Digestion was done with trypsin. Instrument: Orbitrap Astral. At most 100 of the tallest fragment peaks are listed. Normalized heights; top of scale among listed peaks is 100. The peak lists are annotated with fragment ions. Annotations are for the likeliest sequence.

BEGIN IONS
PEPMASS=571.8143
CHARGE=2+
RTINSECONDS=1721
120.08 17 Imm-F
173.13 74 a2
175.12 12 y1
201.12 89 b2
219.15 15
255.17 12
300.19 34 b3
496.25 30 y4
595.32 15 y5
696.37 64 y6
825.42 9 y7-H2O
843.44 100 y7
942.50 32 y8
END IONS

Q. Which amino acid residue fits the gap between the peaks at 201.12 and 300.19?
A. The separation is 99.07, consistent with valine (V) at residue mass 99.07.

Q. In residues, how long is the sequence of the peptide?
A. Number of residues: 10.

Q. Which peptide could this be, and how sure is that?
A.
#1 SLVFTVSSFR: 99%

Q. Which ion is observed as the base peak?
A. Identity of m/z 843.44: y7 - the last 7 residues (FTVSSFR), charge 1+.

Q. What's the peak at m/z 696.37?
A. For m/z 696.37, the assignment is y6: the last 6 residues (TVSSFR), charge 1+.

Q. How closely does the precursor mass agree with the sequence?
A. The error is +0.8 ppm, given a calculated m/z of 571.8139.